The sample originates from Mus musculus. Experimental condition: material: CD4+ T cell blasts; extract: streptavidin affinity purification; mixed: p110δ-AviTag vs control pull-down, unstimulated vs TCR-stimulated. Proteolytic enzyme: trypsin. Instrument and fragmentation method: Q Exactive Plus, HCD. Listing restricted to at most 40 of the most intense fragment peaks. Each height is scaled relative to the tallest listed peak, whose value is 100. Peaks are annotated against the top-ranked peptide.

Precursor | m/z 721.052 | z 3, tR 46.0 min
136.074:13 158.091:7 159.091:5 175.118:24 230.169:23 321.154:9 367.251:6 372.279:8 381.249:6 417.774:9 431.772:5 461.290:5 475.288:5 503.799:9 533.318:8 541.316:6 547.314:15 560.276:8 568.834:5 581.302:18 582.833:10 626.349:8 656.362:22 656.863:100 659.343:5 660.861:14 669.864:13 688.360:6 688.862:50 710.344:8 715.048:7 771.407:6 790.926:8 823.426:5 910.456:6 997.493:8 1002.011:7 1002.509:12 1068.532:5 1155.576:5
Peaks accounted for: y1 +R = 175.118, y5 = 581.302, y6 +E = 710.344, y7 +L = 823.426, y8 +S = 910.456, y9 +S = 997.493, y10 +A = 1068.532, b3 2+ +[+229.1629]-K[+229.1629]SS = 381.249, b4 2+ +T = 431.772, b5 2+ +S = 475.288, b6 2+ +G = 503.799, b7 2+ +S = 547.314, b8 2+ +A = 582.833, b9 2+ +S = 626.349, b10 2+ +S = 669.864, b12 2+ +LE = 790.926, y1-NH3 = 158.091, y2-NH3 = 321.154, b10-H2O 2+ = 660.861, prec-H2O 3+ = 715.048, Y immonium = 136.074, cleaved tag = 230.169
Candidates:
#1 [+229.1629]-K[+229.1629]SSTSGSASSLESGVYR (prob. 99%)
Mods: a TMT 6/10/11-plex tag on the N-terminus and a TMT 6/10/11-plex tag on K1
Molecular formula: C85[13C]8H155N23[15N]2O33
Explained intensity: 45%
Backbone bonds with an ion: 11 of 16
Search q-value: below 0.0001
Protein's organism: Mus musculus
Precursor neutral mass: 2160.134 Da
Residues whose order the peaks leave open: K1-S3, S13-Y16